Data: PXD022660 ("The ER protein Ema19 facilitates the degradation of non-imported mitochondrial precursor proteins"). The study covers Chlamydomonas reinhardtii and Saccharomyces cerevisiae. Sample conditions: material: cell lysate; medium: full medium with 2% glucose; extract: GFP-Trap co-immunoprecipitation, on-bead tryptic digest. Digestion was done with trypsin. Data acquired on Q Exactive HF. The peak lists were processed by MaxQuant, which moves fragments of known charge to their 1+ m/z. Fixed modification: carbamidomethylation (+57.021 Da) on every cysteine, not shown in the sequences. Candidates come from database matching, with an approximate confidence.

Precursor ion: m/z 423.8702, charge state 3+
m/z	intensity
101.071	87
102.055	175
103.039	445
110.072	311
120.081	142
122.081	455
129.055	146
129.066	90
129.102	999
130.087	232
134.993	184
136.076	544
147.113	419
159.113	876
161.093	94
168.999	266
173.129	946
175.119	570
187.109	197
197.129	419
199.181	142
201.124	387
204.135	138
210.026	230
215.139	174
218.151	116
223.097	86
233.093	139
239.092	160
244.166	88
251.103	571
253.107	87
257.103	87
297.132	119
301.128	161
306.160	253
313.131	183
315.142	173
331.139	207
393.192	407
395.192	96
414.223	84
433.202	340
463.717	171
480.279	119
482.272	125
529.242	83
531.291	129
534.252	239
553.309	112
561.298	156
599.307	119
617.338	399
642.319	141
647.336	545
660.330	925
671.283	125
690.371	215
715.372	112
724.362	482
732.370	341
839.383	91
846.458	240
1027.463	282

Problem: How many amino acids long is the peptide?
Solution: 10 residues in total.

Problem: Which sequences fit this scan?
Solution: ELTSDYKEER (0.99)

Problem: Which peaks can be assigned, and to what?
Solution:
175.12	y1+
433.20	y3+
561.30	y4+
724.36	y5+
839.38	y6+
463.72	y7++
1027.46	y8+
102.06	a1+
215.14	a2+
136.08	immonium Y

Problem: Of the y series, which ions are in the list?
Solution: y1, y3, y4, y5, y6, y7 and y8.

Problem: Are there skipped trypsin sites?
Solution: The peptide has 1, after K7.